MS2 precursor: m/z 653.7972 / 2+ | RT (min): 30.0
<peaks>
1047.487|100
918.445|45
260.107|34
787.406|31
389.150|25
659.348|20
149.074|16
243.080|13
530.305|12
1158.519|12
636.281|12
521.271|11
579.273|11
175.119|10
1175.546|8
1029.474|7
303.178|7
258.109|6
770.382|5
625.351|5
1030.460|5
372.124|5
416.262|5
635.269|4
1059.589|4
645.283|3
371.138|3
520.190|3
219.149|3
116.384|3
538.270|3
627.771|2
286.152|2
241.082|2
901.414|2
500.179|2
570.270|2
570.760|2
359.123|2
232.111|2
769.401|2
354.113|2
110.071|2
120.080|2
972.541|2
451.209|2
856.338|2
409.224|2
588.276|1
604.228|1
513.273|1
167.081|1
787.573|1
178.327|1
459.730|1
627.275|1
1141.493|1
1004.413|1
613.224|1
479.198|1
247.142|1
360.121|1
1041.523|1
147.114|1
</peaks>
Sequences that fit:
* MQEMQENLQR	0.99
PTMs: none | Formula: C51H87N17O19S2 | Calculated mass: 1305.5806 Da | Precursor error: -0.5 ppm | Matched intensity: 80% | Bond coverage: 9 of 9 | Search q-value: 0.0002 | Neutral mass: 1305.580 Da | Residues the ladder does not order: none
Interpreted peaks: 175.12 y1, 232.11 a2, 243.08 b2-NH3, 258.11 internal QE, 260.11 b2, 286.15 y2-NH3, 303.18 y2, 371.14 b3-H2O, 372.12 b3-NH3, 389.15 b3, 416.26 y3, 451.21 y7-NH3 2+, 459.73 y7 2+, 513.27 y4-NH3, 520.19 b4, 530.31 y4, 579.27 y9-H2O 2+, 588.28 y9 2+, 645.28 p-NH3 2+, 659.35 y5, 769.40 y6-H2O, 770.38 y6-NH3, 787.41 y6, 901.41 y7-NH3, 918.45 y7, 1004.41 b8, 1029.47 y8-H2O, 1030.46 y8-NH3, 1047.49 y8, 1158.52 y9-NH3, 1175.55 y9

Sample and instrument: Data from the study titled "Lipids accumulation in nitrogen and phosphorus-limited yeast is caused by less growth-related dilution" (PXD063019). The study's record names Yarrowia lipolytica and Rhodotorula toruloides. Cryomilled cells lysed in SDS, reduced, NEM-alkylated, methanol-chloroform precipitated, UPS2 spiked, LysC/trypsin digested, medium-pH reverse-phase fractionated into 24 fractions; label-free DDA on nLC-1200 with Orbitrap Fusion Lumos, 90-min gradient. The digesting enzyme was trypsin. Fragmentation | HCD.